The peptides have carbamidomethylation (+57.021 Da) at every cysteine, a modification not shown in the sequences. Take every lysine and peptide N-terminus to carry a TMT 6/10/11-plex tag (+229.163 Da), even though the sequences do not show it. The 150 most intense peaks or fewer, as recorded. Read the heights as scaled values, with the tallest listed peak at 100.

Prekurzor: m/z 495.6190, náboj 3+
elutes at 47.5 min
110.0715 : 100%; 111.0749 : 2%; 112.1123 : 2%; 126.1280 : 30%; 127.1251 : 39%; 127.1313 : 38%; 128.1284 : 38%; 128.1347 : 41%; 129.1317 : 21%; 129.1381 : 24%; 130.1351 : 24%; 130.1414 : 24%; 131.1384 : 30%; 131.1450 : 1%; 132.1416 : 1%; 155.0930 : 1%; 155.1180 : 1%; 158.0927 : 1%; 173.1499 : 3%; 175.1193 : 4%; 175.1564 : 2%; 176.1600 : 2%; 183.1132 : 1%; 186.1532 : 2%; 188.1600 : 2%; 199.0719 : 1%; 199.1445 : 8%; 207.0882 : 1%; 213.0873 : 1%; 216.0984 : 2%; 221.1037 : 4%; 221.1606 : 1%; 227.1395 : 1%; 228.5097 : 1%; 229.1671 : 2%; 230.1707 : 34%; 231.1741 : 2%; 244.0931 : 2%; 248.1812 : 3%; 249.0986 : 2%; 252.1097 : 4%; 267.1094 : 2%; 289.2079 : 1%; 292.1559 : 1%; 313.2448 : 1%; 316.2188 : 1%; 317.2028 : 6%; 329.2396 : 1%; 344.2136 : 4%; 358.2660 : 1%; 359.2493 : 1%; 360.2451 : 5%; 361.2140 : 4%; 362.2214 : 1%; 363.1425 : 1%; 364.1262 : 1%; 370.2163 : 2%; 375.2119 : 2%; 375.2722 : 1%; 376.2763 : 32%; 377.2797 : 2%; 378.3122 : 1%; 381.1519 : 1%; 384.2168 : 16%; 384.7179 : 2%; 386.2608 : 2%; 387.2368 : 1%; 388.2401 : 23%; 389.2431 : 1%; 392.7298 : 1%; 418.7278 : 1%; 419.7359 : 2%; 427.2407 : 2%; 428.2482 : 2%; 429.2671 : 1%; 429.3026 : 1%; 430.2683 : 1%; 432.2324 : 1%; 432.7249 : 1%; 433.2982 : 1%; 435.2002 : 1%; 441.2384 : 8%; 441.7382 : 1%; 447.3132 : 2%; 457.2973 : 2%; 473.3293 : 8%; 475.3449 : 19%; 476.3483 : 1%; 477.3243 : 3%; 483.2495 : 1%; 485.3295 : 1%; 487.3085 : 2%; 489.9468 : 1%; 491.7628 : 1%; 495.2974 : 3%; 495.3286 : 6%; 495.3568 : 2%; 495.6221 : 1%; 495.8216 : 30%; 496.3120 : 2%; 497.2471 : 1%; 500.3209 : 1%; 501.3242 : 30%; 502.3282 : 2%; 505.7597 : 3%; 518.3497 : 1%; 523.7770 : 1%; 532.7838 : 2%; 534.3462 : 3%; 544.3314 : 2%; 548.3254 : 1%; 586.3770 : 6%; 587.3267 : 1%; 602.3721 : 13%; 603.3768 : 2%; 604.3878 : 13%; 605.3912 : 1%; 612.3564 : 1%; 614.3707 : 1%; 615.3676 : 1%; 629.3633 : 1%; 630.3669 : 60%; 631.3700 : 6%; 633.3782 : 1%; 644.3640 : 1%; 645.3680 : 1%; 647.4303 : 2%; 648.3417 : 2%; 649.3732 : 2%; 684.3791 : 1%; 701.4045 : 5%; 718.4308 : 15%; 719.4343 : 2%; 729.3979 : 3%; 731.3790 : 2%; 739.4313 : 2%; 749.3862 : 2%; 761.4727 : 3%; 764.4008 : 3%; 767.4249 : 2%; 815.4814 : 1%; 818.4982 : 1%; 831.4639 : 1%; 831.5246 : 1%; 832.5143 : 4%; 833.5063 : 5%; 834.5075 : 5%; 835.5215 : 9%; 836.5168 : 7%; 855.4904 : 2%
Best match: SALEHNEVK [99%]
Formula: C59[13C]8H111N15[15N]2O20
Calculated monoisotopic mass: 1483.8400 Da
Error: -3.3 ppm
Intensity explained: 79%
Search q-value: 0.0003
Source protein: SRP-independent targeting protein 3 (PHO88, P38264)
Location: 129-137
Organism: Saccharomyces cerevisiae
Observed mass: 1483.835 Da
Identified fragments:
110.0715	H immonium
111.0749	H immonium isotope
126.1280	tag reporter
127.1251	tag reporter
127.1313	tag reporter
128.1284	tag reporter
128.1347	tag reporter
129.1317	tag reporter
129.1381	tag reporter
130.1351	tag reporter
130.1414	tag reporter
131.1384	tag reporter
131.1450	tag reporter
132.1416	tag reporter isotope
216.0984	internal NE-CO
230.1707	whole tag
231.1741	whole tag isotope
244.0931	internal NE
249.0986	internal EH-H2O
252.1097	internal HN
267.1094	internal EH
289.2079	a1+
317.2028	b1+
358.2660	y1-H2O+
359.2493	y1-NH3+
360.2451	a2+
363.1425	internal EHN-H2O
375.2119	b5-H2O++
376.2763	y1+
377.2797	y1+ isotope
381.1519	internal EHN
384.2168	b5++
384.7179	b5++ isotope
388.2401	b2+
389.2431	b2+ isotope
419.7359	y5-NH3++
428.2482	y5++
432.2324	b6-H2O++
432.7249	b6-NH3++
441.2384	b6++
441.7382	b6++ isotope
473.3293	a3+
475.3449	y2+
476.3483	y2+ isotope
489.9468	p-NH3+++
495.6221	p+++
497.2471	b7-NH3++
501.3242	b3+
502.3282	b3+ isotope
505.7597	b7++
586.3770	y3-H2O+
602.3721	a4+
603.3768	a4+ isotope
604.3878	y3+
605.3912	y3+ isotope
612.3564	b4-H2O+
630.3669	b4+
631.3700	b4+ isotope
701.4045	y4-NH3+
718.4308	y4+
719.4343	y4+ isotope
739.4313	a5+
767.4249	b5+
855.4904	y5+

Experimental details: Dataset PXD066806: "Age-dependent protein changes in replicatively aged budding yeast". Organism(s): Saccharomyces cerevisiae. Sample details: strain: BY4743 (diploid); material: isolated nuclei. Proteolysis: trypsin. Measured on Q Exactive.